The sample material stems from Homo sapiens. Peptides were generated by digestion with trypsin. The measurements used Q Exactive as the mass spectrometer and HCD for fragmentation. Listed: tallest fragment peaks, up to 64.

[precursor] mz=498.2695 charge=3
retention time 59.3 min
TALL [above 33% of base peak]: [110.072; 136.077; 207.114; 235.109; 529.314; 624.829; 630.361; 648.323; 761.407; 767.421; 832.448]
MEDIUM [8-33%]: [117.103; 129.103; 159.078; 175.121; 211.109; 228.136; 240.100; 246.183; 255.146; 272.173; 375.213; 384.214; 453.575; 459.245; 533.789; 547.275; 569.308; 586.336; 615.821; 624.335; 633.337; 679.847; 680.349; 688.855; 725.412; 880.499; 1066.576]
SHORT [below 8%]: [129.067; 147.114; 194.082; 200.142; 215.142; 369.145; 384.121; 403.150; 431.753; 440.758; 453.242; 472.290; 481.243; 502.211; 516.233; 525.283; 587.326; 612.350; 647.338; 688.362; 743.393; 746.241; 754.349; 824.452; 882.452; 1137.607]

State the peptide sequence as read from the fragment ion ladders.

Precursor at m/z 498.2695 and 3+, hence neutral mass 1491.787 Da.

From a start of water plus a proton (19.018), the y ions read from the C-terminal end:
y1 175.121: +156.103 = R
y2 272.173: +97.052 = P
y4 472.290: +200.117 = maybe L/I + S, or T + V; order not shown
y5 529.314: +57.024 = G
y6 630.361: +101.047 = T
y7 767.421: +137.060 = H
y8 880.499: +113.078 = L/I
y9 1066.576: +186.077 = E(+57.02)
y10 1137.607: +71.031 = A
From the final y ion to the whole peptide (MH+): 355.19 = a gap, not read here

Putting the steps together: [355.19 Da]AE(cam)LHTG[200.117 Da]PR. This is not a full sequence. Read L as L or I.

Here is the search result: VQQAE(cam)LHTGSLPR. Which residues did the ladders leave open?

The gap of 355.19 is VQQ, calculated 355.186.
The gap of 200.117 is SL, calculated 200.116.
Total: 1491.779 Da calculated, 1491.787 Da from the precursor.

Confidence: very likely, 90%
Peaks accounted for: y1 at 175.121, y2 at 272.173, y4 at 472.290, y5 at 529.314, y6 at 630.361, y7 at 767.421, y7++ at 384.214, y8 at 880.499, y8++ at 440.758, y9 at 1066.576, y9++ at 533.789, y10 at 1137.607, y10++ at 569.308, y11++ at 633.337, b2 at 228.136, y2-NH3 at 255.146, y6-H2O at 612.350, y7-H2O++ at 375.213, y8-H2O++ at 431.753, y11-H2O++ at 624.335, y11-NH3++ at 624.829, y12-H2O++ at 688.362, y12-NH3++ at 688.855, b2-NH3 at 211.109, a2 at 200.142, int. TG at 159.078, H immonium at 110.072